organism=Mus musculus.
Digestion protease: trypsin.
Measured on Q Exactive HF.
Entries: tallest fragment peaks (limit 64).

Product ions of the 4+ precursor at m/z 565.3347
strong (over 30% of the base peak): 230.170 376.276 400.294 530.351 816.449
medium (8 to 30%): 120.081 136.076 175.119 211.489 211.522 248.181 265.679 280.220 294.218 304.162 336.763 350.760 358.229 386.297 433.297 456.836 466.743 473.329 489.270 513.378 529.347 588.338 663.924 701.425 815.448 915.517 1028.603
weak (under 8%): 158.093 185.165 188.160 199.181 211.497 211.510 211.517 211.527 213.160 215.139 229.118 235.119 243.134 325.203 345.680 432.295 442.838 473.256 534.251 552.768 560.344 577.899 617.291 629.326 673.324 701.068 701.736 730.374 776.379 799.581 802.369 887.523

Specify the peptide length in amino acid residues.
It contains 15 residues.

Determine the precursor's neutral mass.
Neutral mass = 4 × (m/z − 1.00728) = 2257.310 Da.

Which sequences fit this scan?
[TMT6plex]-K[TMT6plex]LVIIEGDLERTEER - 99%

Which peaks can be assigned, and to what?
230.170 cleaved tag, 400.294 b3++, 175.119 y1, 456.836 b4++, 663.924 b8++, 350.760 b2++, 466.743 y7++, 304.162 y2, 513.378 b5++, 294.218 b1++, 552.768 y9++, 158.093 y1-NH3, 577.899 b6++, 802.369 y6-NH3, 673.324 y5-NH3, 345.680 y5++, 730.374 y12++, 534.251 y4, 799.581 b3, 617.291 y10++

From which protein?
Tropomyosin alpha-3 chain (Tpm3, P21107), residues 169 to 183; the same sequence is also encoded elsewhere (other genes: 1).

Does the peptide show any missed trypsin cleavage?
Yes: after K1 and R11 (2 in all).